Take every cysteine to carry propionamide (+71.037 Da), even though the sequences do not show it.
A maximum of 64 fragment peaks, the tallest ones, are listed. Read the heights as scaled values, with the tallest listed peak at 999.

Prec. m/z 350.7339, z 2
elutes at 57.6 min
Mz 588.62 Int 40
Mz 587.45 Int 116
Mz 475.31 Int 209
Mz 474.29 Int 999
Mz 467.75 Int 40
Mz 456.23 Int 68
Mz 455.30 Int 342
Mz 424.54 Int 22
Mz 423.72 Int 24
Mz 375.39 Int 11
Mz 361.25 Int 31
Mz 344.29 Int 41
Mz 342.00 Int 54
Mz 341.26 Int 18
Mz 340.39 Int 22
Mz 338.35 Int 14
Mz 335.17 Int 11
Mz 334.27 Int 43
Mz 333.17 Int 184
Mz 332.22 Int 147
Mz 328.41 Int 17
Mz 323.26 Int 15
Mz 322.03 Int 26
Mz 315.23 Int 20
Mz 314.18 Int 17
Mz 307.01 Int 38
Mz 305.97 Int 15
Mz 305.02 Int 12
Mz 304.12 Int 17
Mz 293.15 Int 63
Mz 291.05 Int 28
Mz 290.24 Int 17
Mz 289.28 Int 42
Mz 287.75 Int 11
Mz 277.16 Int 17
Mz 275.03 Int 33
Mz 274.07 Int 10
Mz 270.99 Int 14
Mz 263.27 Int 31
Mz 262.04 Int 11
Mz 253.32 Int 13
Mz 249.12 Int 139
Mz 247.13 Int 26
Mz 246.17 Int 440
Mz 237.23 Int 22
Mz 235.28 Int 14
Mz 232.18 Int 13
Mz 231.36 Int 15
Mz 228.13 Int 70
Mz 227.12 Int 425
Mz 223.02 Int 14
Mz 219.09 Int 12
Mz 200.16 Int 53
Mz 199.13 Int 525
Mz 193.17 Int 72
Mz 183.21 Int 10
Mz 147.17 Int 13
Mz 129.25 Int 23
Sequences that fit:
* LLIVGSV (confidence 40%)
* ILLVGSV (confidence 40%)
* another sequence or form (confidence 20%)
What each peak is for the first candidate: 361.25 (y4); 474.29 (y5); 587.45 (y6); 227.12 (b2); 340.39 (b3); 199.13 (a2); 475.31 (y5 isotope); 588.62 (y6 isotope)

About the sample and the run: Sample organism: Homo sapiens. Conditions of this sample: material: neurons. Digested with trypsin. Acquisition details: instrument LTQ Orbitrap Velos, fragmentation CID. Fragments were measured at unit resolution, so match them within 0.5 m/z.